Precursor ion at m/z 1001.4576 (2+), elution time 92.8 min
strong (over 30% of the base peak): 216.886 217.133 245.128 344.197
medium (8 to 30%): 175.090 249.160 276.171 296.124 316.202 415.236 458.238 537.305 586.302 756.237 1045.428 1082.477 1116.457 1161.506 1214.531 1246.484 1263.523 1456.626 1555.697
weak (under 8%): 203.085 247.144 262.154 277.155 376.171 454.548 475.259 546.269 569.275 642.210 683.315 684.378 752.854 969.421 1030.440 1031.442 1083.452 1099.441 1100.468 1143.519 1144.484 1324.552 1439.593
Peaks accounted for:
a2: 175.090
b2: 203.085
y2: 296.124
internal PFV: 344.197
internal MPF: 376.171
internal PFVN: 458.238
y4: 537.305
b5: 546.269
y5: 684.378
y9-18: 1082.477
y9-17: 1083.452
y9: 1100.468
y10: 1214.531
y12-17: 1439.593
y12: 1456.626
y13: 1555.697
Sequences that fit:
1. AMPFVNQNDDDAFKIYN [99%]
Formula: C89H128N22O29S; Theoretical neutral mass: 2000.8938 Da; Precursor mass error: +3.4 ppm; Matched intensity: 32%; Cleavages seen: 8 of 16; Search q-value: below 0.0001; From protein: Ketol-acid reductoisomerase (NADP(+)) (ilvC, Q8DW43); Taxon: Streptococcus mutans; Residues the ladder does not order: A1-M2, P3-F4, N6-Q7, D9-A12, K14-I15, Y16-N17

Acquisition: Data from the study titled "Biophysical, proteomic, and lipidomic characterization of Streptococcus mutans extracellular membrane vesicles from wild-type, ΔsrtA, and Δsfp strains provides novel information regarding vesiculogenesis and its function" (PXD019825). The sample comes from Streptococcus mutans serotype C. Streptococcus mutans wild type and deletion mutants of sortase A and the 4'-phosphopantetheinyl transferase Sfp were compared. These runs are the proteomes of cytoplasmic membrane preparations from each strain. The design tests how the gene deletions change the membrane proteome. Experimental condition: material: cytoplasmic membrane; medium: Terleckyj defined medium; genotype: srtA deletion. Cleaved with trypsin. Run on Q Exactive HF.